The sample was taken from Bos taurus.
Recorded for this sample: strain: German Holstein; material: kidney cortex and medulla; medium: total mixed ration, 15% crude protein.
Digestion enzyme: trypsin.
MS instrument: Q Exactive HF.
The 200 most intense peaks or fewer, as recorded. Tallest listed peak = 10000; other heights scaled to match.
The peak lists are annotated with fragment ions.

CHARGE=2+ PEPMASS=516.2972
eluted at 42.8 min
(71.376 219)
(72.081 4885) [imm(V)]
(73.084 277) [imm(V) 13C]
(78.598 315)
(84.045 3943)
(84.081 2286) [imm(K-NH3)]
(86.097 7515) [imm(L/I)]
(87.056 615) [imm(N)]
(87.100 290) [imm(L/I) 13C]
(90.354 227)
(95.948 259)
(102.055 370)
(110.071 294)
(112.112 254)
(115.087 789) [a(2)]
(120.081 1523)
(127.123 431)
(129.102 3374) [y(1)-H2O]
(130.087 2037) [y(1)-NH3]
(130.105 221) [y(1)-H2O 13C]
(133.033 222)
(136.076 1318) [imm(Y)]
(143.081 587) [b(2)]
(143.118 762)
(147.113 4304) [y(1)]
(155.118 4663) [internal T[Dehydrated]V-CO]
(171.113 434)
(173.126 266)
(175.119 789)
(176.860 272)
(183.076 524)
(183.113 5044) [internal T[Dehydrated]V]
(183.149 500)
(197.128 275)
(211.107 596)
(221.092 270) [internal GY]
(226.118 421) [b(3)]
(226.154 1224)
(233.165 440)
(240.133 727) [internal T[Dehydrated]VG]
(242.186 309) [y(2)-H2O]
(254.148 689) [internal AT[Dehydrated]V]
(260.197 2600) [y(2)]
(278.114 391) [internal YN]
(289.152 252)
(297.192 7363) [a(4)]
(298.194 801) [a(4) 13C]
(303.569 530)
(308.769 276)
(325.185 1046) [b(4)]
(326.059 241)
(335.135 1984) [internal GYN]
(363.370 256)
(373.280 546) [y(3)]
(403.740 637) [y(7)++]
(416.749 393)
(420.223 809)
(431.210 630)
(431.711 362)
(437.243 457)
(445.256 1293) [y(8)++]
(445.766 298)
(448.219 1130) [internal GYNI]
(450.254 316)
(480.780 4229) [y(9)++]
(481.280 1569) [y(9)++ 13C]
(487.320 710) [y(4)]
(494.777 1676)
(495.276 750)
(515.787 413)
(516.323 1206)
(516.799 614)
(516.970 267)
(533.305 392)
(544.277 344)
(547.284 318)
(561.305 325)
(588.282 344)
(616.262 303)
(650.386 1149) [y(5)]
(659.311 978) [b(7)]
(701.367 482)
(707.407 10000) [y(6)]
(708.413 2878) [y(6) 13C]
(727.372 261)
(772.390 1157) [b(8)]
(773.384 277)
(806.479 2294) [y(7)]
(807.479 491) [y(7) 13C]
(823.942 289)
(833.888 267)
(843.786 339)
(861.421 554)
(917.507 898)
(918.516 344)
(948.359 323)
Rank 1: AAT[Dehydrated]VGYNILK
Assignment confidence: 0.90
Mods: dehydration on T3; Precursor mass error: -1.2 ppm; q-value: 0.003; Protein match: Isoaspartyl peptidase/L-asparaginase (ASRGL1, Q32LE5); Residues: 30-39; Neutral mass: 1030.580 Da; Residues the ladder does not order: none